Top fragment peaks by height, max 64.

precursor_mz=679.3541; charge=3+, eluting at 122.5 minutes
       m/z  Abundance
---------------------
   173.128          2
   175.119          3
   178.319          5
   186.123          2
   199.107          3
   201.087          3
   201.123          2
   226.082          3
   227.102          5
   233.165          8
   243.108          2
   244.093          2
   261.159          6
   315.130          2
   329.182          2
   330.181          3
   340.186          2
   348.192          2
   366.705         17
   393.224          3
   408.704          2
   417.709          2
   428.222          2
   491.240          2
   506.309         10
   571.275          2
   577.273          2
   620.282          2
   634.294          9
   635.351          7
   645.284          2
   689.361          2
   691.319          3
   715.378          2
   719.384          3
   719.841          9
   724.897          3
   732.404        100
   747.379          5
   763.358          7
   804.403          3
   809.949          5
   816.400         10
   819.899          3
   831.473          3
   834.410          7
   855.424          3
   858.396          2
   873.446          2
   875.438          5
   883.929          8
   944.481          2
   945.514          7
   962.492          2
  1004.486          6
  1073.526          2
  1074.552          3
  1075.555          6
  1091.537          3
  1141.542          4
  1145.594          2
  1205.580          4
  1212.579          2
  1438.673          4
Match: IFSVNQTTAENVPELFAR
Estimated probability: 95%
PTMs: none
Monoisotopic mass: 2035.0375 Da
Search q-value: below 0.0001
Peak annotations:
| m/z | ion |
|---|---|
| 175.119 | y1 |
| 199.107 | internal-PE-CO |
| 201.087 | internal-AE |
| 226.082 | internal-EN-H2O |
| 227.102 | internal-PE |
| 233.165 | a2 |
| 243.108 | internal-NQ |
| 244.093 | internal-EN |
| 261.159 | b2 |
| 315.130 | internal-AEN |
| 330.181 | b3-H2O |
| 340.186 | internal-PEL |
| 348.192 | b3 |
| 366.705 | y6^2 |
| 393.224 | y3 |
| 506.309 | y4 |
| 635.351 | y5 |
| 689.361 | b6 |
| 715.378 | y6-NH3 |
| 732.404 | y6 |
| 831.473 | y7 |
| 873.446 | b8-H2O |
| 944.481 | b9-H2O |
| 945.514 | y8 |
| 962.492 | b9 |
| 1073.526 | b10-H2O |
| 1074.552 | y9 |
| 1091.537 | b10 |
| 1145.594 | y10 |
| 1205.580 | b11 |
Further peaks fit a co-eluting peptide: RFDSAGISLGALSPEAHEALAEAMNR, charge 4, m/z 679.09; its peaks: y4 491.240, b5 577.273, y5 620.282, b6 634.294, y6 691.319, b7 747.379, y7 804.403, b8 834.410, y8 875.438, y9 1004.486, b11 1075.555, y10 1141.542, y11 1212.579, y13 1438.673

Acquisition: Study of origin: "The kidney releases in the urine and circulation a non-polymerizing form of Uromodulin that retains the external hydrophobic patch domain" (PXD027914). Sample conditions: organism: Homo sapiens; method: Orbitrap Fusion Lumos, trypsin digest, EThcD. Protease: trypsin. Dissociation method: HCD.